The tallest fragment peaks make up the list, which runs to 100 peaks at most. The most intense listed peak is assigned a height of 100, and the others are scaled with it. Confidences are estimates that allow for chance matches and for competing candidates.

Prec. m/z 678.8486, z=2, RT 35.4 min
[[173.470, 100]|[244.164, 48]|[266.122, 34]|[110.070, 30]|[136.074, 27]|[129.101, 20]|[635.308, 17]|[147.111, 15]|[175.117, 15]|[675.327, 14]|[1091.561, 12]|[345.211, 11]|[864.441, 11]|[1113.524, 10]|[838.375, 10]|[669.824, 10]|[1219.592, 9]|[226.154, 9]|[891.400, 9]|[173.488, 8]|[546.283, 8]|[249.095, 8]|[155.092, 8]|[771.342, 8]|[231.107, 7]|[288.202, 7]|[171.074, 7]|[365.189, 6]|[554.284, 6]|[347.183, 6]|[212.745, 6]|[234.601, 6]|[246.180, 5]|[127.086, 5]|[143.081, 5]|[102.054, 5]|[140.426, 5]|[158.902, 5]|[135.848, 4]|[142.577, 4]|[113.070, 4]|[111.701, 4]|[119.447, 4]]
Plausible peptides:
  HQVQYDQLTPK [99%]
Explained intensity: 48%
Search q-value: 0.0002
Order not fixed by the main ion series: H1-Q2, Y5-D6, Q7-L8
Labelled peaks: y2 at 244.164; b2 at 266.122; Imm-H at 110.070; Imm-Y at 136.074; y1-H2O at 129.101; y1 at 147.111; y9 at 1091.561; y3 at 345.211; y7 at 864.441; b9 at 1113.524; y2-H2O at 226.154; y9++ at 546.283; b2-NH3 at 249.095; b6 at 771.342; b3 at 365.189; b3-H2O at 347.183

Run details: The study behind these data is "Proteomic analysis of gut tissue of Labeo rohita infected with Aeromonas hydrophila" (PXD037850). organism=Labeo rohita. SDS lysis, FASP trypsin digestion, C18 tip cleanup; 1 ug peptides on Easy-nLC 1200 with Orbitrap Fusion, 120 min gradient, DDA, label-free quantification. Sample details: material: intestine tissue; treatment: vehicle (PBS injection); time: 48 hours post infection. Peptides were produced with trypsin as the protease. The instrument was Orbitrap Fusion, and the fragmentation method was HCD.